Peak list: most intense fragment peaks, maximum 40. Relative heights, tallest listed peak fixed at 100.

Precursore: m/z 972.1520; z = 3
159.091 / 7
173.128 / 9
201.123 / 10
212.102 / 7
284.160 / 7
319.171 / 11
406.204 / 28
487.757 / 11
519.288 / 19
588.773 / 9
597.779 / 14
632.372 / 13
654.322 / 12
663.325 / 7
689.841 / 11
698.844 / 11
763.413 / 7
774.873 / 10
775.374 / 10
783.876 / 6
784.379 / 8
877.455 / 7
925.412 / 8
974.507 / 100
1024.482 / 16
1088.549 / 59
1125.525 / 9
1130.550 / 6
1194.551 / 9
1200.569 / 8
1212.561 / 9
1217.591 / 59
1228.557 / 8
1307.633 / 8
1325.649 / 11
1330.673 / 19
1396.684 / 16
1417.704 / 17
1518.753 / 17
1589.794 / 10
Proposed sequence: GTLEGHSGWVTSLATSLENPNMLLSGSR [99%]
Molecular formula: C124H200N36O43S | Calculated mass: 2913.4291 Da | Intensity explained: 92% | Bonds covered: 17 of 27 | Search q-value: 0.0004 | Order not fixed by the main ion series: G1-W9, G26-R28
Fragment annotation: Imm-W 159.091; int(VT-CO) 173.128; int(VT) 201.123; int(NP) 212.102; y3 319.171; y4 406.204; y9^2+ 487.757; y5 519.288; b12-H2O^2+ 597.779; y6 632.372; b13-H2O^2+ 654.322; b13^2+ 663.325; b14-H2O^2+ 689.841; b14^2+ 698.844; y7 763.413; b16-H2O^2+ 783.876; b16-H2O^2+ 13C 784.379; y8 877.455; b9 925.412; y9 974.507; b10 1024.482; y10 1088.549; b11 1125.525; b12-H2O 1194.551; y11-NH3 1200.569; b12 1212.561; y11 1217.591; b13-H2O 1307.633; b13 1325.649; y12 1330.673; b14 1396.684; y13 1417.704; y14 1518.753; y15 1589.794

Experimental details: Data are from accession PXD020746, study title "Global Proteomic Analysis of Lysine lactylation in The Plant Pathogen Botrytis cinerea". Mycelia grown in YEPD, lysed in urea buffer, TCA/acetone precipitated, trypsin digested, high-pH reverse-phase fractionated, anti-lactyllysine immunoaffinity enriched; nanoLC C18 reversed-phase, Q Exactive Orbitrap data-dependent MS/MS. The protein sample was treated with trypsin for digestion. The fragmentation method was HCD, and the measurements were made on Q Exactive HF.